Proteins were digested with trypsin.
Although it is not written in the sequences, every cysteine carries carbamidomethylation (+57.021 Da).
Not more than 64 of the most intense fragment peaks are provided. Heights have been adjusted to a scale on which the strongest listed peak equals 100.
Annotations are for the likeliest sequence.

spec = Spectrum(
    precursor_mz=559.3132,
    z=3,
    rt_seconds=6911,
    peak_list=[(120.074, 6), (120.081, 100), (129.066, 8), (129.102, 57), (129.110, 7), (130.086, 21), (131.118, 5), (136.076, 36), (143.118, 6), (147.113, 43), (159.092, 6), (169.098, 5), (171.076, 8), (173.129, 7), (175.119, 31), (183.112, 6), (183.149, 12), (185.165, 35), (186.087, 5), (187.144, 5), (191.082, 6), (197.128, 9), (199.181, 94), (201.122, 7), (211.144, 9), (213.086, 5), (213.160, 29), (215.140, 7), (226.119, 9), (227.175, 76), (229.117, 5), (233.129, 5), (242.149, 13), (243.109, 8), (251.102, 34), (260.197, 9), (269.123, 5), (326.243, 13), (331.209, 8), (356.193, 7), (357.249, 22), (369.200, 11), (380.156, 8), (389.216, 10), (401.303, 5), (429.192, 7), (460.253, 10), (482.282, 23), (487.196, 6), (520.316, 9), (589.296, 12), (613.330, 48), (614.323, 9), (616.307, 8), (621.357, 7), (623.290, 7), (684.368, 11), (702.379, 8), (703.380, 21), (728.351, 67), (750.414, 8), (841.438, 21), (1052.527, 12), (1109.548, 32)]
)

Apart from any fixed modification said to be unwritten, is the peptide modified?
Yes, it carries deamidation on N10.

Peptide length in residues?
Number of residues: 15.

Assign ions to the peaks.
* 175.119 = y1
* 369.200 = y3
* 482.282 = y4
* 613.330 = y5
* 728.351 = y6
* 841.438 = y7
* 1052.527 = y9
* 1109.548 = y10
* 227.175 = b2
* 326.243 = b3
* 233.129 = y4-NH3^2
* 199.181 = a2
* 269.123 = internal GPN

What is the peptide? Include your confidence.
ILVIQGPNLN[Deamidated]MLGHR
Assignment confidence: 0.99